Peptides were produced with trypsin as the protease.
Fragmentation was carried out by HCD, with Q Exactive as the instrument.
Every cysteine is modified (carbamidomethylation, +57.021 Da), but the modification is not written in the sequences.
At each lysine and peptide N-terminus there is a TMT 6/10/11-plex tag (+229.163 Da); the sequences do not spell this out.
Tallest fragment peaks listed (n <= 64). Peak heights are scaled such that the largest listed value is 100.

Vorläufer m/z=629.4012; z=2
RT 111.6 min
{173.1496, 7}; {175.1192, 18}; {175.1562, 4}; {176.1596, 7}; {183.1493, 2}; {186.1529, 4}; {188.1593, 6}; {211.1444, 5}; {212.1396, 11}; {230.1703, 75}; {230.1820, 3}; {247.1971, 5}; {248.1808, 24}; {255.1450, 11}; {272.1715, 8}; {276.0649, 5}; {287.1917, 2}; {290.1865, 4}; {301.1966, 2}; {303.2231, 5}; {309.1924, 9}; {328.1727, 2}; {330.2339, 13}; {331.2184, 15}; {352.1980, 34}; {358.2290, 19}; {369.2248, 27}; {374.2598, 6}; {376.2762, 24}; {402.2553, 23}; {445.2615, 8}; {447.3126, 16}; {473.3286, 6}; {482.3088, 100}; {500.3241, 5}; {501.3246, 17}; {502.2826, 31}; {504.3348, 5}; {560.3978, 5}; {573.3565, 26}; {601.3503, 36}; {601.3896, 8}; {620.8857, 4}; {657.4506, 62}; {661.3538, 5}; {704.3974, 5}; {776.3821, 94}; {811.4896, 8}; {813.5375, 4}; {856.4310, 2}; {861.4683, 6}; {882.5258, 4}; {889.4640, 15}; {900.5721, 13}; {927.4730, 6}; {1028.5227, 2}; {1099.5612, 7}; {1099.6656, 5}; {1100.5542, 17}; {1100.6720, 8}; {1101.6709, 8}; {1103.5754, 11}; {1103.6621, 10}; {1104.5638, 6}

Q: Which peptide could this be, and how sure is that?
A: QSGVPLAK
Certainty: 99%
Competing matches: n/a

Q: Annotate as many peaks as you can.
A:
y1 +K	376.2762
y2 +A	447.3126
y3 +L	560.3978
y4 +P	657.4506
y6 +GV	813.5375
y7 +S	900.5721
b1 +Q	358.2290
b2 +S	445.2615
b3 +G	502.2826
b4 +V	601.3503
b6 +PL	811.4896
b7 +A	882.5258
a1	330.2339
a4	573.3565
precursor-NH3^2	620.8857
tag ion	230.1703
Probably co-isolated: TAVCDIPPR/2 at m/z 629.35, with y1 175.1192, y2 272.1715, y3 369.2248, b2 402.2553, y4 482.3088, b3 501.3246, b4 661.3538, b5 776.3821, y7 856.4310, b6 889.4640, y8 927.4730